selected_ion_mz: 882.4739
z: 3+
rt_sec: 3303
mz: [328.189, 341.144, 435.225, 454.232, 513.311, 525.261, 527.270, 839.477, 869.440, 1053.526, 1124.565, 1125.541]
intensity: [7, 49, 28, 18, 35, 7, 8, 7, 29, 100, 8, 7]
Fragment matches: y5+ 513.311, y9+ 869.440, y9++ 435.225, y11+ +PS 1053.526, y11++ 527.270, y12+ +A 1124.565, internal PQD 341.144, internal PQDLA 525.261
Sequence: VLTVGDAVSLLPQDLAPSPGSDPAGLR
How sure: 60%

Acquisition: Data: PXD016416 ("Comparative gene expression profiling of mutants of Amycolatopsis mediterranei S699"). The sample was obtained from Amycolatopsis mediterranei S699. The sample: material: cells. Enzymatic digestion was performed using trypsin. Spectra from Q Exactive.